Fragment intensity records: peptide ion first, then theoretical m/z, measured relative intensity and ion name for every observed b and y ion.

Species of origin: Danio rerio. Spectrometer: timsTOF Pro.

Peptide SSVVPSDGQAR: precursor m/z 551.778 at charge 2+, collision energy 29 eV
-----
[274.140, 100] b_3;
[431.236, 79] y_4;
[633.295, 57] y_6;
[373.208, 50] b_4;
[246.156, 42] y_2;
[672.320, 42] b_7;
[928.485, 38] y_9;
[546.263, 26] y_5;
[730.348, 21] y_7;
[374.215, 16] y_3;
[829.416, 9] y_8
-----

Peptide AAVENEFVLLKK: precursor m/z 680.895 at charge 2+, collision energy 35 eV
-----
[747.513, 100] y_6;
[1119.641, 100] y_9;
[973.499, 97] b_9;
[501.376, 60] y_4;
[388.292, 51] y_3;
[990.598, 40] y_8;
[876.555, 31] y_7
-----

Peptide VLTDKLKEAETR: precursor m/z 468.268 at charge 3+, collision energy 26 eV
-----
[652.364, 100] y_11(2+);
[595.822, 90] y_10(2+);
[276.167, 81] y_2;
[487.785, 59] y_8(2+);
[545.299, 57] y_9(2+);
[605.289, 52] y_5;
[733.384, 47] y_6;
[846.468, 44] y_7;
[974.563, 42] y_8;
[213.160, 40] b_2;
[405.209, 39] y_3;
[476.246, 11] y_4
-----

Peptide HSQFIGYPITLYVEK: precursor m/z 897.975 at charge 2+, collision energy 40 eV
-----
[752.419, 100] y_6;
[375.224, 98] y_3;
[651.371, 77] y_5;
[538.287, 54] y_4;
[613.309, 51] b_5;
[1125.619, 44] y_9;
[962.556, 40] y_8;
[1182.641, 40] y_10;
[500.225, 39] b_4;
[833.394, 37] b_7;
[1257.663, 35] b_11;
[1442.793, 33] y_12;
[353.157, 19] b_3;
[670.331, 18] b_6
-----

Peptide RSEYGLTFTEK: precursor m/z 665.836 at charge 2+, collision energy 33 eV
-----
[373.183, 100] b_3;
[807.400, 92] b_7;
[524.271, 81] y_4;
[377.203, 78] y_3;
[706.352, 71] b_6;
[1055.516, 65] b_9;
[536.246, 51] b_4;
[593.268, 45] b_5;
[954.468, 43] b_8;
[276.155, 42] y_2;
[1184.558, 36] b_10;
[625.319, 24] y_5;
[795.425, 10] y_7
-----

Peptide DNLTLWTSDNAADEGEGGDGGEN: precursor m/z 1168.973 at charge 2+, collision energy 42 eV
-----
[605.216, 100] y_7;
[557.293, 90] b_5;
[444.209, 58] b_4;
[376.146, 58] y_4;
[743.372, 57] b_6;
[230.077, 56] b_2;
[844.420, 54] b_7;
[1106.387, 38] y_12;
[1177.424, 38] y_13;
[548.195, 34] y_6;
[319.125, 30] y_3;
[920.323, 24] y_10;
[734.259, 22] y_8;
[1291.467, 21] y_14;
[1160.522, 20] b_10;
[1546.666, 20] b_14;
[491.173, 18] y_5;
[1046.479, 18] b_9;
[1406.494, 18] y_15;
[343.161, 16] b_3;
[931.452, 16] b_8;
[791.280, 15] y_9;
[1035.350, 15] y_11;
[1417.623, 10] b_13;
[1302.596, 8] b_12;
[1231.559, 7] b_11
-----

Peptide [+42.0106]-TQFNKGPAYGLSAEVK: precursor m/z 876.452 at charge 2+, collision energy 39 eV
-----
[419.193, 100] b_3;
[533.293, 91] y_5;
[446.261, 78] y_4;
[661.330, 74] b_5;
[1091.573, 72] y_11;
[718.352, 64] b_6;
[246.181, 59] y_2;
[375.224, 58] y_3;
[1219.611, 57] b_11;
[1034.552, 53] y_10;
[1219.668, 51] y_12;
[703.398, 46] y_7;
[937.499, 41] y_9;
[533.235, 39] b_4;
[1106.526, 38] b_10;
[1306.643, 35] b_12;
[272.124, 34] b_2;
[866.462, 31] y_8;
[1506.722, 30] b_14;
[1605.791, 20] b_15;
[815.405, 15] b_7;
[1049.505, 15] b_9;
[646.377, 12] y_6;
[886.442, 12] b_8
-----

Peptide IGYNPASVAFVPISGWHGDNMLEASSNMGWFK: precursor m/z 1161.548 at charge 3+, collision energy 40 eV
-----
[448.219, 100] b_4;
[1107.526, 82] b_21(2+);
[537.282, 78] y_4;
[1341.117, 66] y_24(2+);
[1182.530, 59] y_21(2+);
[802.409, 51] b_8;
[545.272, 50] b_5;
[843.866, 41] y_15(2+);
[869.397, 38] y_7;
[873.446, 38] b_9;
[1077.462, 33] y_19(2+);
[334.176, 32] b_3;
[1134.004, 29] y_20(2+);
[1020.515, 25] b_10;
[1307.623, 17] b_25(2+);
[898.960, 14] b_17(2+);
[1119.583, 14] b_11;
[1595.231, 14] b_30(2+);
[616.309, 13] b_6;
[1232.065, 12] y_22(2+);
[1305.599, 12] y_23(2+);
[1400.634, 12] y_12
-----

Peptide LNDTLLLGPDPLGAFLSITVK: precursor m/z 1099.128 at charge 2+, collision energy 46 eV
-----
[660.429, 100] y_6;
[460.313, 93] y_4;
[1357.773, 80] y_13;
[840.483, 73] b_8;
[783.461, 62] b_7;
[557.293, 53] b_5;
[347.229, 51] y_3;
[547.345, 40] y_5;
[343.161, 22] b_3;
[670.377, 20] b_6;
[444.209, 16] b_4
-----

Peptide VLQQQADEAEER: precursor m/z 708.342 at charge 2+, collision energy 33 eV
-----
[819.348, 100] y_7;
[668.373, 71] b_6;
[504.241, 70] y_4;
[469.277, 46] b_4;
[341.218, 44] b_3;
[947.406, 43] y_8;
[783.400, 36] b_7;
[304.162, 36] y_2;
[1075.465, 29] y_9;
[1203.524, 23] y_10;
[433.204, 21] y_3;
[597.336, 20] b_5;
[633.284, 19] y_5;
[213.160, 18] b_2;
[748.311, 16] y_6;
[983.479, 15] b_9;
[912.442, 13] b_8
-----

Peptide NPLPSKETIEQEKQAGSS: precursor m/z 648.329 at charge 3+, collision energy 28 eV
-----
[866.442, 100] y_16(2+);
[417.701, 90] y_8(2+);
[1109.584, 87] b_10;
[482.223, 84] y_9(2+);
[811.923, 73] b_14(2+);
[449.199, 67] y_5;
[325.187, 54] b_3;
[538.765, 54] y_10(2+);
[555.295, 48] b_10(2+);
[809.900, 44] y_15(2+);
[875.952, 43] b_16(2+);
[867.457, 40] b_8;
[706.337, 38] y_7;
[577.294, 33] y_6;
[766.409, 33] b_7;
[834.395, 30] y_8;
[490.774, 21] b_9(2+);
[321.140, 19] y_4;
[963.438, 17] y_9
-----

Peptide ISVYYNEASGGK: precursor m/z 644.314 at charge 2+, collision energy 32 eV
-----
[662.310, 100] y_7;
[988.437, 74] y_9;
[825.374, 67] y_8;
[348.188, 55] y_4;
[1174.537, 53] y_11;
[548.267, 45] y_6;
[419.225, 27] y_5;
[626.318, 26] b_5;
[300.192, 24] b_3;
[261.156, 21] y_3
-----